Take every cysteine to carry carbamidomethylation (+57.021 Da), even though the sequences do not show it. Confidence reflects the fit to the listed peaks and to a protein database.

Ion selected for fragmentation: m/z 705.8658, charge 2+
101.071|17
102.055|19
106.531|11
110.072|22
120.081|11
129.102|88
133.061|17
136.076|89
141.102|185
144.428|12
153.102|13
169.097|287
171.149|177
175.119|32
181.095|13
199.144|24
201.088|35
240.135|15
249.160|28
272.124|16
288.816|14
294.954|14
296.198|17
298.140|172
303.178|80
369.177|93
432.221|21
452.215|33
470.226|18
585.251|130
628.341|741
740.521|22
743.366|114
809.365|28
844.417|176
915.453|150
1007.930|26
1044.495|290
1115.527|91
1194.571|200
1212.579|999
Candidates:
* VVPAEATDPVEQR | 0.99
Elemental formula: C60H99N17O22 | Bond coverage: 10 of 12 | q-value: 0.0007 | Protein match: Cholecystokinin (Cck, P09240) | Organism: Mus musculus | Residues the ladder does not order: P9-V10
What each peak is:
101.071	Imm-Q
102.055	Imm-E
141.102	int. PA-CO
169.097	int. PA
171.149	a2
175.119	y1
199.144	b2
201.088	int. AE
272.124	int. AEA
296.198	b3
298.140	int. PAE
303.178	y2
369.177	int. PAEA
432.221	y3
470.226	int. PAEAT
585.251	int. PAEATD
628.341	y5
743.366	y6
844.417	y7
915.453	y8
1044.495	y9
1115.527	y10
1194.571	y11-H2O
1212.579	y11

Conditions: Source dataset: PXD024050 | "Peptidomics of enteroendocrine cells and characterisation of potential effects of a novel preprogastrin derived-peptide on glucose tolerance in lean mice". Organism(s): Mus musculus. The workflow contained no protease digestion step. Tandem mass spectra were obtained on Q Exactive.